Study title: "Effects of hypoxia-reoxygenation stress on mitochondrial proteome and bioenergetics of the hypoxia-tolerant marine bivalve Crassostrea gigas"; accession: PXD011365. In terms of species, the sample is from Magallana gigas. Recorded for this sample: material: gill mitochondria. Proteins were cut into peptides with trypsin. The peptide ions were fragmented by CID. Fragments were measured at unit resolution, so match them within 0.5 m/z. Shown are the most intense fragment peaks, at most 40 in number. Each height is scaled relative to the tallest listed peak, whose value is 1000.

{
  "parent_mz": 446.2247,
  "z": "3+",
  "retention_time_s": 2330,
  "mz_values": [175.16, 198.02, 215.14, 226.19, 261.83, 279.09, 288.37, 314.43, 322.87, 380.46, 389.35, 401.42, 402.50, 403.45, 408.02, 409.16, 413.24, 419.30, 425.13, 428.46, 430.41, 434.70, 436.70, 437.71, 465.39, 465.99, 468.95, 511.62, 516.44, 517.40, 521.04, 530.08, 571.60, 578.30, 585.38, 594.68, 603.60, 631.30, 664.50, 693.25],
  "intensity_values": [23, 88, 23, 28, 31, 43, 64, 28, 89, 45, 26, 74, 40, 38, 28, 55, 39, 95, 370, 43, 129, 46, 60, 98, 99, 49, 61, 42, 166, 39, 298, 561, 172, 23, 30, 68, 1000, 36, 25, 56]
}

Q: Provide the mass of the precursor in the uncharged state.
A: Neutral mass: 1335.652 Da; formula: (m/z − 1.00728) × 3.

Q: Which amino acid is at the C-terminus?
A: R, arginine.

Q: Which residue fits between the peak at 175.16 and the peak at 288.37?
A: A difference of 113.21 is observed; it matches leucine or isoleucine (L/I), residue mass 113.08.

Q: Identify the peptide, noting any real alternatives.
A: MM[+15.9949]EGLDKDIIR [90%] / M[+15.9949]MEGLDKDIIR [10%]
The doubt is over which residue is modified.

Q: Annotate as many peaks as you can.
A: 175.16 is y1, 288.37 is y2, 401.42 is y3, 516.44 is y4, 322.87 is y5++, 530.08 is y9++, 603.60 is y10++, 279.09 is b2, 578.30 is b5, 693.25 is b6, 468.95 is b8++, 521.04 is y9-H2O++, 465.39 is b4 or y8++, 517.40 is y4 iso1

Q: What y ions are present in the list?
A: y1, y2, y3, y4, y5, y9 and y10.

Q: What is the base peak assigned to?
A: m/z 603.60 is y10++: the last 10 residues (MEGLDKDIIR), charge 2+.

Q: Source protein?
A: Protein FAM136A (A0A8W8I1T1), residues 19 to 29; the same sequence is also encoded elsewhere (other genes: 1).

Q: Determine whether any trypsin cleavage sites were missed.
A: Cleavage did not occur after K7; the total is 1.